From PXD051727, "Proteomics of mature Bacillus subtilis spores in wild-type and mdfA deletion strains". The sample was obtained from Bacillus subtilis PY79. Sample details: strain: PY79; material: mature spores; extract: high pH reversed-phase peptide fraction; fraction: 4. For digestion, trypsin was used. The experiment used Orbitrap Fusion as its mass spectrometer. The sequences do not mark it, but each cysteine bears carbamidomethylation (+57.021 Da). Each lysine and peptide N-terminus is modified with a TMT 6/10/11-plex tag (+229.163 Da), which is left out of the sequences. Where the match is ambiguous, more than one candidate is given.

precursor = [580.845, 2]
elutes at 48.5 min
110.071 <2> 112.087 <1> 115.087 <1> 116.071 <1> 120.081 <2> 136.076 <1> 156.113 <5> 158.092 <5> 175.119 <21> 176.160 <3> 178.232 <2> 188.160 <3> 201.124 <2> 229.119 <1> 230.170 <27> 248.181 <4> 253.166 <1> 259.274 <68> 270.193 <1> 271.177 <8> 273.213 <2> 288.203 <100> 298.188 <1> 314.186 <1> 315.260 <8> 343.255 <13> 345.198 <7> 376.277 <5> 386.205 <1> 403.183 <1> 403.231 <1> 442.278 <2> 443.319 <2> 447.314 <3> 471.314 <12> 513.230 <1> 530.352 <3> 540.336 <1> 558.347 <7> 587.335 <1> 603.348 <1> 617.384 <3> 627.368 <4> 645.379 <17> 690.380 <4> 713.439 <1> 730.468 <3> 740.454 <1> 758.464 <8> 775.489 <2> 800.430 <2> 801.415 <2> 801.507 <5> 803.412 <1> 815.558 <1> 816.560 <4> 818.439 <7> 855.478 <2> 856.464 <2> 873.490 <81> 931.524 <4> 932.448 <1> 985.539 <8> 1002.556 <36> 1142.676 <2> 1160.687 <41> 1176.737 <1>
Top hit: LQSSLDLR
Certainty: almost certain, 99%
Molecular formula: C47[13C]4H90N13[15N]O16
Monoisotopic mass: 1159.6764 Da
Share of listed intensity explained: 68%
Cleavages seen: 7 of 7
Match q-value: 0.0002
Protein's organism: Bacillus subtilis
Ions assigned:
* 112.09 = R-NH3 immonium
* 158.09 = y1-NH3
* 175.12 = y1
* 201.12 = internal-SL
* 229.12 = internal-LD
* 230.17 = cleaved tag
* 270.19 = y2-H2O
* 271.18 = y2-NH3
* 288.20 = y2
* 315.26 = a1
* 343.26 = b1
* 386.21 = y3-NH3
* 403.18 = internal-SSLD
* 403.23 = y3
* 443.32 = a2
* 471.31 = b2
* 530.35 = a3
* 540.34 = b3-H2O
* 558.35 = b3
* 603.35 = y5
* 617.38 = a4
* 627.37 = b4-H2O
* 645.38 = b4
* 690.38 = y6
* 730.47 = a5
* 740.45 = b5-H2O
* 758.46 = b5
* 800.43 = y7-H2O
* 801.42 = y7-NH3
* 818.44 = y7
* 855.48 = b6-H2O
* 856.46 = b6-NH3
* 873.49 = b6
* 1160.69 = precursor